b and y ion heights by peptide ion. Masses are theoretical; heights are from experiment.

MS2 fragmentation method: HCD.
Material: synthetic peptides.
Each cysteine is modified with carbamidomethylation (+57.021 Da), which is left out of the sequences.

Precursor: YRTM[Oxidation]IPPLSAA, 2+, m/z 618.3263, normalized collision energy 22
161.092 27 y2
248.124 37 y3
389.699 17 b6²⁺
438.226 27 b7²⁺
458.261 9 y5
494.768 58 b8²⁺
538.284 68 b9²⁺
555.314 88 y6
573.802 52 b10²⁺
681.339 100 b5
988.528 54 b8
1075.560 23 b9

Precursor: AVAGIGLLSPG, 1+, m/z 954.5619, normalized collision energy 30
171.113 16 b2
173.092 44 y2
242.150 25 b3
260.124 27 y3
299.171 83 b4
412.255 79 b5
469.277 85 b6
582.361 100 b7
695.445 26 b8
782.477 18 b9

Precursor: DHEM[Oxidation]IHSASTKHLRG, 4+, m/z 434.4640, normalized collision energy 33
232.140 7 y2
241.645 100 y4²⁺
253.093 41 b2
345.224 56 y3
365.200 20 y10³⁺
382.136 13 b3
390.161 6 b6²⁺
399.733 10 y7²⁺
433.677 7 b7²⁺
435.251 11 y8²⁺
469.195 4 b8²⁺
478.767 45 y9²⁺
482.283 86 y4
494.921 8 y13³⁺
512.711 4 b9²⁺
529.171 14 b4
547.297 16 y10²⁺
610.378 9 y5
642.255 7 b5
798.458 4 y7
956.527 4 y9

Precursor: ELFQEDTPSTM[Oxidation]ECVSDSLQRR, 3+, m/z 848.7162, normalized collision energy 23
175.119 2 y1
243.134 22 b2
330.201 3 y5²⁺
390.202 7 b3
431.230 2 y7²⁺
518.261 5 b4
560.780 1 y9²⁺
625.301 2 y10²⁺
647.304 5 b5
659.395 4 y5
698.819 2 y11²⁺
749.343 3 y12²⁺
762.330 21 b6
792.859 4 y13²⁺
841.385 100 y14²⁺
863.378 4 b7
891.909 43 y15²⁺
949.423 77 y16²⁺
1013.944 89 y17²⁺
1077.973 36 y18²⁺
1151.507 21 y19²⁺

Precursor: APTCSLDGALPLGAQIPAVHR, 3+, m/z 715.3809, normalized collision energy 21
290.172 12 y5²⁺
474.772 6 y9²⁺
579.336 100 y5
579.841 76 y11²⁺
692.420 18 y6
820.479 18 y7
873.377 18 b9
948.537 24 y9
986.461 65 b10
1158.674 12 y11

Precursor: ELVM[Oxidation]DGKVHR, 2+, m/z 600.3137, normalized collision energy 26
175.119 43 y1
243.134 46 b2
312.178 29 y2
342.202 16 b3
411.246 25 y3
429.716 38 y7²⁺
479.250 100 y8²⁺
489.238 8 b4
535.792 36 y9²⁺
539.341 6 y4
596.363 45 y5
604.265 11 b5
711.390 34 y6
789.381 3 b7
858.425 45 y7
888.450 8 b8
957.493 21 y8
1025.508 14 b9